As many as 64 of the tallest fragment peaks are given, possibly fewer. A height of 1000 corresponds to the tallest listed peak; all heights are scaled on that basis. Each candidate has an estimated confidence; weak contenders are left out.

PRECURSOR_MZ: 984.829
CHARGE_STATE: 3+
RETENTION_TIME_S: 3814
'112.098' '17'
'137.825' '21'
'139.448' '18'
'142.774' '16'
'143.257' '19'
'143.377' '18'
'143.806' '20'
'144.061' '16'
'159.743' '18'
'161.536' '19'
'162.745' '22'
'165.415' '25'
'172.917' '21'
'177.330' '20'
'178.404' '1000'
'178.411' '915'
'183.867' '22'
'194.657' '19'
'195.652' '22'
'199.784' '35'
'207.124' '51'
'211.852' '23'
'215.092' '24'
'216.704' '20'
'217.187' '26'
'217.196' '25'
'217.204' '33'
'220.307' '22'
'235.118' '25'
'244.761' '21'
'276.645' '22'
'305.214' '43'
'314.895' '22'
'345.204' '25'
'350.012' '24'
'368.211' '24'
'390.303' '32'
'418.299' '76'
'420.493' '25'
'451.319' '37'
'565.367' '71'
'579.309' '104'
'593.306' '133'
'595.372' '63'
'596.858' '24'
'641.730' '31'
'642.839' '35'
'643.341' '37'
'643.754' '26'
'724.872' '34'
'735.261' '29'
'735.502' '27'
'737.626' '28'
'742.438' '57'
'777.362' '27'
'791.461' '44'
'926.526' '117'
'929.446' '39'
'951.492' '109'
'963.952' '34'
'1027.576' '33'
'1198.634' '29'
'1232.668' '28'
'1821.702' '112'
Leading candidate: [+304.2071]-IFPEC[+57.0215]PHVYFC[+57.0215]GNTPSFGSK[+304.2071]
ID confidence: near certain
Modified residues: a TMTpro tag on the N-terminus, carbamidomethylation on C5, carbamidomethylation on C11 and a TMTpro tag on K20
Intensity explained: 22%
From protein: DNA polymerase delta subunit 2 (POLD2, P49005)
Location: 394-413
Organism: Homo sapiens
Precursor neutral mass: 2951.465 Da
Identified fragments: {"305.214": "cleaved tag", "390.303": "a1", "418.299": "b1", "451.319": "y1", "565.367": "b2", "593.306": "b7++", "595.372": "y3", "642.839": "b8++", "643.341": "b8++ M+1", "742.438": "y4", "791.461": "b4", "926.526": "y6", "951.492": "b5", "1027.576": "y7", "1198.634": "y9"}

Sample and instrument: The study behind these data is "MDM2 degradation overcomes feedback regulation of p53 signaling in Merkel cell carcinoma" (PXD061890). The sample under study is from Homo sapiens. Digested with trypsin. Instrument: Orbitrap Fusion Lumos, HCD.